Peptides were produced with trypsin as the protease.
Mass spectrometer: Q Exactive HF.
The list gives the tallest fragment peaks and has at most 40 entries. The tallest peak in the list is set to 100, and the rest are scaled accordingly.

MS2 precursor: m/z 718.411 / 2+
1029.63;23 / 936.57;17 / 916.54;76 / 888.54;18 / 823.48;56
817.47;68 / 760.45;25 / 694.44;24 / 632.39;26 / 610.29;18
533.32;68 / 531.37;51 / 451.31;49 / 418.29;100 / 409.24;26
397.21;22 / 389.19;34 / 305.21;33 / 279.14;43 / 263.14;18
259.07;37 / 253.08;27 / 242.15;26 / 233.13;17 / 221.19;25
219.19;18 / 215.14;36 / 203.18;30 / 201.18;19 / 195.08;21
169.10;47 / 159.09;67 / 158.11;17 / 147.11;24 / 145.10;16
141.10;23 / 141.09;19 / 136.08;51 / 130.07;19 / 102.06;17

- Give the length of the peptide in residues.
  The peptide has 10 residues.

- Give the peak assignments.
  y2 279.14
b1 418.29
b2 533.32
b3 632.39
b4 760.45
b5 817.47
b6 916.54
b7 1029.63
y2-CH4SO 215.14
y3-H2O 389.19
a6 888.54

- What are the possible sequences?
  (itraq8)-IDVQGVIQM(ox)L, 99%

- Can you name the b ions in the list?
  b1, b2, b3, b4, b5, b6 and b7.

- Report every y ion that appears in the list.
  y2.

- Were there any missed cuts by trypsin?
  No site was missed.